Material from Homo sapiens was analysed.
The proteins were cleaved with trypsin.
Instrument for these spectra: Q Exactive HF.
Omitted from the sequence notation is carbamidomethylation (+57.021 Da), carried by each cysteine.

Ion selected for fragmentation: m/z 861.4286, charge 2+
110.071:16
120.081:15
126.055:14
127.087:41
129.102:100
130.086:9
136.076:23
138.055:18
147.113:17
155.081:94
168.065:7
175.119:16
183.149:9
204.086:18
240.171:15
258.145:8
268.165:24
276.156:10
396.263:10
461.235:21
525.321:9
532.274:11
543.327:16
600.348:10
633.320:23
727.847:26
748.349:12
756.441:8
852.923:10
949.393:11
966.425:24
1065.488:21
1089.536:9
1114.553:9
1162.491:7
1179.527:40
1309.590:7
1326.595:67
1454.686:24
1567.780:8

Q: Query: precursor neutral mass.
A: With 1.00728 as the proton mass, (m/z − 1.00728) × 2 = 1720.843 Da.

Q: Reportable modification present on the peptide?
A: Yes, the peptide is modified: dioxidation on W8.

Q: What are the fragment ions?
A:
m/z 147.113: y1 +K
m/z 276.156: y2 +E
m/z 461.235: y4 +GQ
m/z 532.274: y5 +A
m/z 633.320: y6 +T
m/z 748.349: y7 +D
m/z 966.425: y8 +W(+31.99)
m/z 1065.488: y9 +V
m/z 1179.527: y10 +N
m/z 1326.595: y11 +F
m/z 1454.686: y12 +K
m/z 727.847: y12^2+
m/z 1567.780: y13 +I
m/z 155.081: b2 +GP
m/z 268.165: b3 +I
m/z 396.263: b4 +K
m/z 543.327: b5 +F
m/z 756.441: b7 +NV
m/z 1089.536: b9 +W(+31.99)D
m/z 129.102: y1-18
m/z 130.086: y1-17
m/z 258.145: y2-18
m/z 949.393: y8-17
m/z 1162.491: y10-17
m/z 525.321: b5-18
m/z 127.087: a2
m/z 240.171: a3
m/z 852.923: p-17^2+
m/z 600.348: internal-PIKFN
m/z 120.081: F immonium

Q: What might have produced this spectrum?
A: GPIKFNVW(+31.99)DTAGQEK [probable, 90%]

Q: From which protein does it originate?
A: GTP-binding nuclear protein Ran (RAN, P62826), residues 57 to 71.

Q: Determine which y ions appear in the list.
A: y1, y2, y4, y5, y6, y7, y8, y9, y10, y11, y12 and y13.

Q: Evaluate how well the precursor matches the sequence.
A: m/z calculated: 861.4283. Resulting error: +0.3 ppm.

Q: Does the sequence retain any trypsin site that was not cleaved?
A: Total missed: 1 (after K4).